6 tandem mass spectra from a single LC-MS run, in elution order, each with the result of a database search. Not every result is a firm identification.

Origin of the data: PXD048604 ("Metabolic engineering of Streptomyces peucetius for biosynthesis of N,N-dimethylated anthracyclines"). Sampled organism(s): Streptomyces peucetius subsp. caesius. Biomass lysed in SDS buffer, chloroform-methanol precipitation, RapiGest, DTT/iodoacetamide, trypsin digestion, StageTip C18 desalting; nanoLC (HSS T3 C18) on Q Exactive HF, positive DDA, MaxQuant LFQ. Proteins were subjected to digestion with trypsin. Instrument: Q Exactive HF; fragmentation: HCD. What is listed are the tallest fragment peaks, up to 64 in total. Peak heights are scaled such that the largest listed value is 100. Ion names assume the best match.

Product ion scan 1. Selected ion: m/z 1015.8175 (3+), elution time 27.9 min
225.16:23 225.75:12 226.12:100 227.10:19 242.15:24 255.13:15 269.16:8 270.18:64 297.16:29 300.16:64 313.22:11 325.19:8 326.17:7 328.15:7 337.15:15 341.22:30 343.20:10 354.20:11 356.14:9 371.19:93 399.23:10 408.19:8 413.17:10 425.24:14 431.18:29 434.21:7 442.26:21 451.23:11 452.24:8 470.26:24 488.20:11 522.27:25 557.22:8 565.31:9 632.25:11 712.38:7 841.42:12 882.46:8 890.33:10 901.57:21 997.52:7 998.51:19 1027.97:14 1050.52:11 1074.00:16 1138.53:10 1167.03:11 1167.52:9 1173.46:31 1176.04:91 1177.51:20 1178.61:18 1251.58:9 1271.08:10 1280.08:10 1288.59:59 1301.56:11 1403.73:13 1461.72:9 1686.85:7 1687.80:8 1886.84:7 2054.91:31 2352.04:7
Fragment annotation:
431.18 y4
488.20 y5
632.25 y7
890.33 y9
1173.46 y12
1301.56 y13
1886.84 y18
2054.91 y20
1027.97 y20²⁺
1176.04 y24²⁺
1288.59 y26²⁺
270.18 b3
341.22 b4
470.26 b5
413.17 y4-H2O
1167.03 y24-H2O²⁺
1167.52 y24-NH3²⁺
1280.08 y26-NH3²⁺
313.22 a4
442.26 a5
226.12 int. PGA
242.15 int. AVA
297.16 int. PGAA
300.16 int. VAE
356.14 int. PEE
371.19 int. AVAE
451.23 int. PQPGA
522.27 int. PQPGAA
Candidate: VAVAEPQPGAAPAAQKEEKPADEESGGPEEG
Certainty: 0.90
Alternative assignments: none in contention
PTMs: none | Error: +3.2 ppm

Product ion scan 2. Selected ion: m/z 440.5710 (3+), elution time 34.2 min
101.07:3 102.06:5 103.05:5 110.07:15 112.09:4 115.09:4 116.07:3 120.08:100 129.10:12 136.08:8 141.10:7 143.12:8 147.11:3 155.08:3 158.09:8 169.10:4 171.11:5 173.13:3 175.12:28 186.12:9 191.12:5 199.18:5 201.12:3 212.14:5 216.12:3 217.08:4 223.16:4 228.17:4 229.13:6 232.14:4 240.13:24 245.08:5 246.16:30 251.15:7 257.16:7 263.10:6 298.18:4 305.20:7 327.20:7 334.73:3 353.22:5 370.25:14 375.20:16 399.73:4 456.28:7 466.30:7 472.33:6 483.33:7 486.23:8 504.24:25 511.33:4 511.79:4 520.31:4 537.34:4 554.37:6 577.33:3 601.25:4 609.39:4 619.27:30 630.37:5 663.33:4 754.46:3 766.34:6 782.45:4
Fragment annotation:
175.12 y1
246.16 y2
375.20 y3
504.24 y4
619.27 y5
766.34 y6
257.16 b2
370.25 b3
483.33 b4
554.37 b5
158.09 y1-NH3
229.13 y2-NH3
486.23 y4-H2O
601.25 y5-H2O
240.13 b2-NH3
120.08 b2-H2O²⁺
353.22 b3-NH3
466.30 b4-NH3
537.34 b5-NH3
399.73 b7-H2O²⁺
101.07 a1
245.08 int. DE
263.10 int. FD
102.06 imm E
112.09 imm R-NH3
Candidate: [Carbamidomethyl]-AKIIAFDEEAR
Certainty: 0.60
Alternative assignments: AK[Carbamidomethyl]IIAFDEEAR [0.10]; other [0.30]
Positional isomers that this scan does not fully resolve.

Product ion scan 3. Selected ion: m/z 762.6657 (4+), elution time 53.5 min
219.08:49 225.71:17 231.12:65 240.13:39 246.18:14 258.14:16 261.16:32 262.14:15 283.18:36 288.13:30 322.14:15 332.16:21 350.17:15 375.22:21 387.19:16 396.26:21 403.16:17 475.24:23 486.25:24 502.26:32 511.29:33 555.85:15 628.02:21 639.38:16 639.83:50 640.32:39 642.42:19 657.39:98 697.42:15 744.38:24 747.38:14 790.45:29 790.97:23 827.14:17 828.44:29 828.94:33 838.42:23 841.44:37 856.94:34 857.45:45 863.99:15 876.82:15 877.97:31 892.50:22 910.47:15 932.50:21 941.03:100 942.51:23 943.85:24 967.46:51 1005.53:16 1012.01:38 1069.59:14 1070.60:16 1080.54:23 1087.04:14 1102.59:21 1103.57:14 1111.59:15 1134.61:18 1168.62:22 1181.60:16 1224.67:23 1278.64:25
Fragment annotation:
262.14 y2
375.22 y3
657.39 y6
697.42 y13²⁺
790.45 y15²⁺
863.99 y16²⁺
892.50 y17²⁺
941.03 y18²⁺
1069.59 y20²⁺
827.14 y23³⁺
219.08 b2
639.38 y6-H2O
403.16 b4-H2O
283.18 int. PGK
332.16 int. TTF-H2O
350.17 int. TTF
387.19 int. EKE
396.26 int. IPGK
486.25 int. VEKE
511.29 int. PGKID
Candidate: SMTTFLVEKEPGFGEVRPGLTIPGKIDK as its M+1 isotope
Certainty: 0.90
Alternative assignments: none in contention
PTMs: none

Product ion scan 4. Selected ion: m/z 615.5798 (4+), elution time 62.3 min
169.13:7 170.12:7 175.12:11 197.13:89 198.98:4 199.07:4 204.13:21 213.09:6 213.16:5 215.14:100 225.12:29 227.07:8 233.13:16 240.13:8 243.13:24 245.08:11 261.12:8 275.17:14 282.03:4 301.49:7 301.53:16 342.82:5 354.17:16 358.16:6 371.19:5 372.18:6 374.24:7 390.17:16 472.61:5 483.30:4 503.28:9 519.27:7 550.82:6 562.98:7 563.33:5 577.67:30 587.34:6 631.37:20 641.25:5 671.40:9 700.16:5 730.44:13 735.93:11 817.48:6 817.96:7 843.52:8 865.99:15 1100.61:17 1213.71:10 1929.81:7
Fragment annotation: none
Candidate: unknown

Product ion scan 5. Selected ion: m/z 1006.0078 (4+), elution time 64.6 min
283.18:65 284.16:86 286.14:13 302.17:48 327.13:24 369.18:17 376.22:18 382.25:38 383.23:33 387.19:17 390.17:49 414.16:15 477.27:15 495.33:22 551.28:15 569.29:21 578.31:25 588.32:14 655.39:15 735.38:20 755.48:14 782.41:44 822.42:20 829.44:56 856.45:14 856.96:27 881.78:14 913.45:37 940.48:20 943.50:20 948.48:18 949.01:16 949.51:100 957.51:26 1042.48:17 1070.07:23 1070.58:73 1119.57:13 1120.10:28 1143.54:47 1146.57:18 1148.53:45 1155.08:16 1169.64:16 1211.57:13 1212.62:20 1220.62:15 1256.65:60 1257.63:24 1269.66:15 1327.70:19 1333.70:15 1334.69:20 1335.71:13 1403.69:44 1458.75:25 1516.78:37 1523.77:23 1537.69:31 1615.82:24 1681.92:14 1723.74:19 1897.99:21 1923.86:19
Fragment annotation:
376.22 y3
477.27 y4
578.31 y5
782.41 y7
913.45 y8
1042.48 y9
1143.54 y10
1403.69 y12
1516.78 y13
1897.99 y16
949.51 y16²⁺
302.17 b3
1220.62 y21-H2O²⁺
284.16 b3-H2O
383.23 b4-H2O
569.29 b6-H2O
283.18 int. PGK
286.14 int. VGE
327.13 int. PND
382.25 int. PK[Carbamidomethyl]V
387.19 int. TVGE
390.17 int. EPY
414.16 int. SPND
495.33 int. PK[Carbamidomethyl]VI
588.32 int. PGKFSA
755.48 int. PK[Carbamidomethyl]VIFL
Candidate: TVTVGEPYEPGKFSAFSPNDPK[Carbamidomethyl]VIFLTEMGFTTTQK
Certainty: 0.35
Alternative assignments: other [0.65]

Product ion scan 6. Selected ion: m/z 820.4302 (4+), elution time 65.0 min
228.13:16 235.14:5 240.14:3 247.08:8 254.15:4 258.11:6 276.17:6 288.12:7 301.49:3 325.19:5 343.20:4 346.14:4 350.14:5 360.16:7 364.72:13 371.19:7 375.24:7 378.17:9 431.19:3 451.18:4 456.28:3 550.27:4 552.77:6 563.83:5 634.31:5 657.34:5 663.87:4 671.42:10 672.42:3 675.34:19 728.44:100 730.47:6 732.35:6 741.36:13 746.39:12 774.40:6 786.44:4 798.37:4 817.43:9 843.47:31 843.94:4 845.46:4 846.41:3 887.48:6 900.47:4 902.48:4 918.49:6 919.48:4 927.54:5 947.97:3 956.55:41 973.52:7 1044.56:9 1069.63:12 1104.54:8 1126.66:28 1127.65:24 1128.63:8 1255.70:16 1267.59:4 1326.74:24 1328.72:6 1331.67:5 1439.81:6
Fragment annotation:
276.17 y2
375.24 y3
728.44 y6
364.72 y6²⁺
843.47 y7
956.55 y8
1069.63 y9
1126.66 y10
563.83 y10²⁺
1255.70 y11
1326.74 y12
663.87 y12²⁺
1439.81 y13
228.13 b2
325.19 b3
902.48 b9
973.52 b10
1044.56 b11
1331.67 b14
846.41 b17-NH3²⁺
247.08 int. DM
254.15 int. PVG
258.11 int. AEG
288.12 int. TGE
346.14 int. VDM
350.14 int. GEY
360.16 int. DMI
371.19 int. IAEG
378.17 int. YVD
431.19 int. DMIA
451.18 int. TGEY
Candidate: NLPVGHGLNAATGEYVDMIAEGIIDPAK[Carbamidomethyl]VTR
Certainty: 0.70
Alternative assignments: other [0.30]